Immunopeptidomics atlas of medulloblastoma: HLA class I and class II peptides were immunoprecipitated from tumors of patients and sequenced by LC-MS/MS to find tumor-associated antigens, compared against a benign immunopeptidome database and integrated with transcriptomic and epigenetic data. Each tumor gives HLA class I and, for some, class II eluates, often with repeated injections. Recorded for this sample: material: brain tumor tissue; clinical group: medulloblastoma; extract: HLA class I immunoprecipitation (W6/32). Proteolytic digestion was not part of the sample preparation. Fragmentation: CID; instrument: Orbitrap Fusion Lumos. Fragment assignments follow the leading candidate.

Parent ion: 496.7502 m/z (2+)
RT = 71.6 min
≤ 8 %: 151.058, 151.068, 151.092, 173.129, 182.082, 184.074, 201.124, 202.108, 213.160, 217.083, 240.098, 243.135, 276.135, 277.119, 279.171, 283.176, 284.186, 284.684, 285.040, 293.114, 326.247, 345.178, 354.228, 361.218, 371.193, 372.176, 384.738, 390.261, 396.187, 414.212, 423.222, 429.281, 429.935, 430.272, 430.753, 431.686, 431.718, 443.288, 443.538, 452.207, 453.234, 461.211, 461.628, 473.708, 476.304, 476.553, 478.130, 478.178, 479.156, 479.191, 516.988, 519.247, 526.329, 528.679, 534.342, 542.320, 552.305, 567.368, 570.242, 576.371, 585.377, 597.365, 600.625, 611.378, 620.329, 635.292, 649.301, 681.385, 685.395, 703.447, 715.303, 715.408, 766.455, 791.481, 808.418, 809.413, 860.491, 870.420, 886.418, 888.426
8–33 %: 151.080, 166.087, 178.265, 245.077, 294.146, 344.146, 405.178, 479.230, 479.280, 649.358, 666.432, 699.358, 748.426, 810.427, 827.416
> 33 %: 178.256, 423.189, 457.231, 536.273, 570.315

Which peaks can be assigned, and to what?
| m/z | ion |
|---|---|
| 166.087 | y1 |
| 294.146 | y2 |
| 423.189 | y3 |
| 536.273 | y4 |
| 649.358 | y5 |
| 748.426 | y6 |
| 245.077 | b2 |
| 344.146 | b3 |
| 457.231 | b4 |
| 570.315 | b5 |
| 699.358 | b6 |
| 827.416 | b7 |
| 276.135 | y2-H2O |
| 277.119 | y2-NH3 |
| 405.178 | y3-H2O |
| 519.247 | y4-NH3 |
| 552.305 | b5-H2O |
| 809.413 | b7-H2O |
| 217.083 | a2 |
| 542.320 | a5 |
| 213.160 | VI internal |
| 243.135 | IE internal |
| 326.247 | VII internal |
| 371.193 | IEQ internal |

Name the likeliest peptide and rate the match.
1. DEVIIEQF: firm, 99%

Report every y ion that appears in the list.
y1, y2, y3, y4, y5 and y6.

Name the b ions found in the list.
b2, b3, b4, b5, b6 and b7.

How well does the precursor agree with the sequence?
Theoretical m/z 496.7504; mass error -0.4 ppm.